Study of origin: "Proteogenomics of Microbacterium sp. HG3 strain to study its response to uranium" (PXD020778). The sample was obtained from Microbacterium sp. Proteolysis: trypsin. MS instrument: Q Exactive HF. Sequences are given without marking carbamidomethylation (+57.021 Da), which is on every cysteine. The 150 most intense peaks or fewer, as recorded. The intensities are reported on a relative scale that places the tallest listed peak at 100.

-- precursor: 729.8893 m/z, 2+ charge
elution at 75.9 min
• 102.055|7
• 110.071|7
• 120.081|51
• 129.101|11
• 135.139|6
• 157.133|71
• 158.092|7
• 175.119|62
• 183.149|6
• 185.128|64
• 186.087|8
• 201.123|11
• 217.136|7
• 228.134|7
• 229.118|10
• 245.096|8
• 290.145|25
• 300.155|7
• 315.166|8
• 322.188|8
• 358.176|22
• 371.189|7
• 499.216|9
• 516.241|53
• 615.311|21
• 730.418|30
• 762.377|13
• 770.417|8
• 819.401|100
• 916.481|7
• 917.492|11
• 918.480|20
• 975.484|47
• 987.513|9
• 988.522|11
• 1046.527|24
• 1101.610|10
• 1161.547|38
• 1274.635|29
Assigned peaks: y1 +R at 175.119, y2 +D at 290.145, y4 +PE at 516.241, y5 +V at 615.311, y6 +F at 762.377, y7 +G at 819.401, y9 +GV at 975.484, y10 +A at 1046.527, y11 +D at 1161.547, y12 +L at 1274.635, b2 +AI at 185.128, y1-NH3 at 158.092, y4-NH3 at 499.216, a2 at 157.133, LD-CO internal at 201.123, AGV internal at 228.134, LD internal at 229.118, LDA internal at 300.155, imm. E at 102.055, imm. F at 120.081
Plausible peptides:
1. AILDAGVGFVPEDR [fairly high, 90%]
Modifications: none
Elemental formula: C65H103N17O21
Precursor mass error: +8.6 ppm
Matched intensity: 76%
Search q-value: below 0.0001
Neutral mass: 1457.764 Da